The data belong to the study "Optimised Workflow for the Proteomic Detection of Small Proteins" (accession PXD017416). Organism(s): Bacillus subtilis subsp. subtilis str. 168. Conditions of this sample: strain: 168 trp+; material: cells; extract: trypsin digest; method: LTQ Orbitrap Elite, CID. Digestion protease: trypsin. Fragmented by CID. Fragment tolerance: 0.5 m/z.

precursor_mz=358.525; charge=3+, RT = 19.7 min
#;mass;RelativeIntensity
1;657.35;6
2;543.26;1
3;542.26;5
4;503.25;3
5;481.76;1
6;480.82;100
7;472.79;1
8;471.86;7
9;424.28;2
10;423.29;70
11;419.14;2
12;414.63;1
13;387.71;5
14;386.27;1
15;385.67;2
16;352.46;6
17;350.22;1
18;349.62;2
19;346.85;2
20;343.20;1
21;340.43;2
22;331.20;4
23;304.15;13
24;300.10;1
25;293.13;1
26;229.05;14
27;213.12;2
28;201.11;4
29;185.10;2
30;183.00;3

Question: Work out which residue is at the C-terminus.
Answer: Arginine (R)

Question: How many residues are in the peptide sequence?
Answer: Its length is 9 residues.

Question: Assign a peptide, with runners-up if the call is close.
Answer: IDALNKDER [99%]

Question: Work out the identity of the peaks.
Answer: y8 2+ at 480.82, y7 2+ at 423.29, b2 at 229.05, y2 at 304.15, y8-H2O 2+ at 471.86, y6 2+ at 387.71, a2 at 201.11, y5 2+ at 331.20

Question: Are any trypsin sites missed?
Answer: 1 (after K6).

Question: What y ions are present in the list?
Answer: y2, y5, y6, y7 and y8.

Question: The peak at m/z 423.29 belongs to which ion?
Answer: m/z 423.29 is y7 2+: the last 7 residues (ALNKDER), charge 2+.